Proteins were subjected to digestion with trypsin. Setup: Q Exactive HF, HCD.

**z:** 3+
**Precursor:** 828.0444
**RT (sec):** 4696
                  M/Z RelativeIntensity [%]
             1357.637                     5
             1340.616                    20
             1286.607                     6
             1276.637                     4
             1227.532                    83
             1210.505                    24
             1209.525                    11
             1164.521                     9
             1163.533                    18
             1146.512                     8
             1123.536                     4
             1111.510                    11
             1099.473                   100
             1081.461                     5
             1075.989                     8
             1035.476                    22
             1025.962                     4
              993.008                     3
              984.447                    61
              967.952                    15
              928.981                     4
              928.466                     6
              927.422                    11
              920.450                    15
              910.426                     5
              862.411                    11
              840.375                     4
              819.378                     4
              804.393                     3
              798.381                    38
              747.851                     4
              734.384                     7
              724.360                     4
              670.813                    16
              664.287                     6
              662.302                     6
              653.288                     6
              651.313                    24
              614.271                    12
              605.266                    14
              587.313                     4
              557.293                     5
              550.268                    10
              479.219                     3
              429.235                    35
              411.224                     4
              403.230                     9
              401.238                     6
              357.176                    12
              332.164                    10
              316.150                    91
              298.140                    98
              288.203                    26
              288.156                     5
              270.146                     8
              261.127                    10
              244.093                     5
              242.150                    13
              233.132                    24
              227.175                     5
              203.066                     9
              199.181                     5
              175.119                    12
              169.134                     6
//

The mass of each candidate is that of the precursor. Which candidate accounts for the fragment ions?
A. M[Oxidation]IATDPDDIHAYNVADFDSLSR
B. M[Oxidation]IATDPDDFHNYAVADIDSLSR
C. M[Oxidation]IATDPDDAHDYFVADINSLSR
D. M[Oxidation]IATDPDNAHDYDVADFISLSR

Option: A; peptide: M[Oxidation]IATDPDDIHAYNVADFDSLSR. b and y ions matched to peaks: 13 for A, 7 for B, 7 for C and 6 for D.

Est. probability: 0.99
What each peak is:
175.12 → y1
724.36 → y6
910.43 → y8
1123.54 → y10
1286.61 → y11
1357.64 → y12
747.85 → y13++
804.39 → y14++
967.95 → y17++
1075.99 → y19++
1111.51 → y20++
261.13 → b2
332.16 → b3
1340.62 → y12-NH3
670.81 → y12-NH3++
233.13 → a2
Looks chimeric with: DSLLQDGEFTM[Oxidation]DLR [z=2] - b2 203.07, y2 288.20, b3 316.15, y3 403.23, b4 429.24, y4 550.27, b5 557.29, y5 651.31, y6 798.38, y7 927.42, y8 984.45, y9 1099.47, y10 1227.53